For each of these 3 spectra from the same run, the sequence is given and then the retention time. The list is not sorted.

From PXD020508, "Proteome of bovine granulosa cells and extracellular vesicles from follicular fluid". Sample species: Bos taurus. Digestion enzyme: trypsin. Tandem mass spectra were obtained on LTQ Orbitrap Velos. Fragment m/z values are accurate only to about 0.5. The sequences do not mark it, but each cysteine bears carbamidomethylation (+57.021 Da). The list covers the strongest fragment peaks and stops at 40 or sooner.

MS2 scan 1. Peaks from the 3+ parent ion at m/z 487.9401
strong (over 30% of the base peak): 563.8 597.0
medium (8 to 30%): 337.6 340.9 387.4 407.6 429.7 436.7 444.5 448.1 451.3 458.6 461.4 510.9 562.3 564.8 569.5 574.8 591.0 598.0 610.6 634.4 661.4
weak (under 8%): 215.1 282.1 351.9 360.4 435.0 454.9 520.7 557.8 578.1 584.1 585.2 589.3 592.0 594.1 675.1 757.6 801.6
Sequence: LEAKYPVVSDGKR
Probability: 99%
Peak annotations: [(215.1, "a2"), (351.9, "b6++"), (360.4, "y3"), (407.6, "y11+++"), (429.7, "y8++"), (510.9, "y9++"), (562.3, "y5"), (574.8, "y10++"), (610.6, "y11++"), (661.4, "y6"), (675.1, "y12++"), (801.6, "b7")]
Retention time: 39.2 min

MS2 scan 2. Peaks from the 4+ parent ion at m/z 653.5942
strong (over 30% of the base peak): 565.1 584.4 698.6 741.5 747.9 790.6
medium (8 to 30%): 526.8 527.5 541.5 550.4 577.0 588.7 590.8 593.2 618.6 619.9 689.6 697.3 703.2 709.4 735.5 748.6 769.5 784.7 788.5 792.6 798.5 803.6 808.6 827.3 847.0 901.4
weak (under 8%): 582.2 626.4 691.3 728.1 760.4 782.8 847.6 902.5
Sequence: EIFDSRGNPTVEVDLFTAKGLFR
Probability: 99%
Peak annotations: [(565.1, "y15+++"), (619.9, "y5"), (691.3, "y6"), (698.6, "y12++"), (741.5, "y20+++"), (747.9, "y13++ or b6"), (790.6, "y21+++"), (798.5, "y14++"), (847.0, "y15++")]
Retention time: 62.2 min

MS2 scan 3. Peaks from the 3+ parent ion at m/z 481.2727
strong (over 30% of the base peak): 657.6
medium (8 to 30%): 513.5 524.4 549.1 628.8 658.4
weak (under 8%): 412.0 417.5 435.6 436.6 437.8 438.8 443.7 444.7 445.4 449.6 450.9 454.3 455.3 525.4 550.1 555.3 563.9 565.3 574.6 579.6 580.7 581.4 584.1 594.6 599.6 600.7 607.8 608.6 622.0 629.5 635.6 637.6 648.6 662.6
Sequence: KGCAGVITLNRPR
Probability: 99%
Peak annotations: [(513.5, "y9++"), (524.4, "y4-H2O"), (525.4, "y4-H2O isotope"), (549.1, "y10++"), (628.8, "y11++"), (657.6, "y12++")]
Retention time: 38.1 min